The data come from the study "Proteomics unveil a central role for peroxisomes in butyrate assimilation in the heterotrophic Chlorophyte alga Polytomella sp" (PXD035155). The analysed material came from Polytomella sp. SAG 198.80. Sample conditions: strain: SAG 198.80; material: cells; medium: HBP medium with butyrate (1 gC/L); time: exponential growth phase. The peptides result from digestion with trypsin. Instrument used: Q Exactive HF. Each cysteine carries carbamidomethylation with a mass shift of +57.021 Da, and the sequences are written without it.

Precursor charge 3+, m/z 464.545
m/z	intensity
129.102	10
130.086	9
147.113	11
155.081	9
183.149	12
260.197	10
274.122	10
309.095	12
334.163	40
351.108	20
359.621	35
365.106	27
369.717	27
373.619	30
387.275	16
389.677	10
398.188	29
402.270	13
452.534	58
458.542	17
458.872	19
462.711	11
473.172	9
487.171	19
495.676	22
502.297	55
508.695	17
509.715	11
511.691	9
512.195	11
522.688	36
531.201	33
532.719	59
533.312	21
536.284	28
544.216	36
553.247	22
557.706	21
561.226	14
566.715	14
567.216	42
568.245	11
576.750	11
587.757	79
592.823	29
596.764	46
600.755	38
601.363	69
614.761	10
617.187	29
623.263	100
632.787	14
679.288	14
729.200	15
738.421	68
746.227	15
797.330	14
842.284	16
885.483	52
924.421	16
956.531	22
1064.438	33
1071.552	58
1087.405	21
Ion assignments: y1-H2O (129.102), y1-NH3 (130.086), y1 (147.113), y2 (260.197), MAA internal (274.122), y4 (402.270), p-H2O+++ (458.542), p-NH3+++ (458.872), y8-H2O++ (462.711), y5 (533.312), y9++ (553.247), y10-H2O++ (587.757), y10++ (596.764), b5 (617.187), b6-NH3 (729.200), b6 (746.227), b7-NH3 (842.284), y8-H2O (924.421)
Ranked matches:
- QASYEEIMAALK and a calcium ion in place of two protons (+37.947 Da), position not fixed by the fragments | 90%
Neutral mass: 1390.613 Da